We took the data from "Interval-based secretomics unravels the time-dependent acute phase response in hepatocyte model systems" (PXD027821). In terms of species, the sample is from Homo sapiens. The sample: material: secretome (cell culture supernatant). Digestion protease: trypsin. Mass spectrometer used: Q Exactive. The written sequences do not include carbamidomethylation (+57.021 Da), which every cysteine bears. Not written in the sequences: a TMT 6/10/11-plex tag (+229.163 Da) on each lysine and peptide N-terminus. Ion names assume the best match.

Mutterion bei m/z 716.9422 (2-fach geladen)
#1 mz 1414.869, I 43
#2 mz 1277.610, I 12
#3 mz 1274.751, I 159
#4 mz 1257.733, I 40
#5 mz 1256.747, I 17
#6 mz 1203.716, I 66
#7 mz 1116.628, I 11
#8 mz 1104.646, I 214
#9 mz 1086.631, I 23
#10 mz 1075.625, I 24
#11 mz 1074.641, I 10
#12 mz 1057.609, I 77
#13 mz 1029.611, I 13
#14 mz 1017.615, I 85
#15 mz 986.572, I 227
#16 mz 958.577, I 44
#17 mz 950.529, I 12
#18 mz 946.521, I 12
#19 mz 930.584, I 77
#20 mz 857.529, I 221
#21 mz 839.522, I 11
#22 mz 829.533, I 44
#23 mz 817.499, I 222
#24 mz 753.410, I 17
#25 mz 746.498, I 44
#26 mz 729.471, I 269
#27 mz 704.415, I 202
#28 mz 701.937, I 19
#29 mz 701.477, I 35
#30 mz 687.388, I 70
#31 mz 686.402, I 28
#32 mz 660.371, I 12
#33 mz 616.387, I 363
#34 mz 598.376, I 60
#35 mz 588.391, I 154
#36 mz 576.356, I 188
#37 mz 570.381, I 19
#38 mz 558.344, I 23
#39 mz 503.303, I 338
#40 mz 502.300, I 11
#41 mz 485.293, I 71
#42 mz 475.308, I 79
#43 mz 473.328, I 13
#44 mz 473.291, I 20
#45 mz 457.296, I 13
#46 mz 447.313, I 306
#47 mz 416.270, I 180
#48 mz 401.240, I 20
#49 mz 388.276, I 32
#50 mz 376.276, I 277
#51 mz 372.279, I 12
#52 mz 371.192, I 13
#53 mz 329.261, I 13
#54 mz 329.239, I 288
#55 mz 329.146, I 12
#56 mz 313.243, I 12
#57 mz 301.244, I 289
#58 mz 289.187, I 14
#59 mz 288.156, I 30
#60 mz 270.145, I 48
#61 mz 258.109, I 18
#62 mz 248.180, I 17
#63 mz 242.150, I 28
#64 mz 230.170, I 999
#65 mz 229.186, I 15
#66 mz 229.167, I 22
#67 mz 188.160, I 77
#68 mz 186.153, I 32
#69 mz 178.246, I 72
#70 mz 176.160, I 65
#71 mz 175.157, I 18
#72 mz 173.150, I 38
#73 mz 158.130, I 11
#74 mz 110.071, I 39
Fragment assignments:
  376.276 y1+
  447.313 y2+
  576.356 y3+
  704.415 y4+
  817.499 y5+
  930.584 y6+
  1017.615 y7+
  1104.646 y8+
  329.239 b1+
  416.270 b2+
  503.303 b3+
  616.387 b4+
  729.471 b5+
  857.529 b6+
  986.572 b7+
  1057.609 b8+
  558.344 y3-H2O+
  686.402 y4-H2O+
  687.388 y4-NH3+
  1086.631 y8-H2O+
  485.293 b3-H2O+
  598.376 b4-H2O+
  839.522 b6-H2O+
  301.244 a1+
  388.276 a2+
  475.308 a3+
  588.391 a4+
  701.477 a5+
  829.533 a6+
  958.577 a7+
  1029.611 a8+
  242.150 internal LQ
  258.109 internal QE
  270.145 internal SSL-H2O
  288.156 internal SSL
  329.146 internal QEA
  371.192 internal LQE
  401.240 internal SSLL
  230.170 tag ion
Sequence: VSSLLQEAK
Assignment confidence: firm, 99%
Modified residues: only the fixed ones | Precursor mass error: -0.3 ppm | Cleavages seen: 8 of 8 | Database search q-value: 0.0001 | Source protein: Formimidoyltransferase-cyclodeaminase (FTCD, O95954) | Residues the ladder does not order: none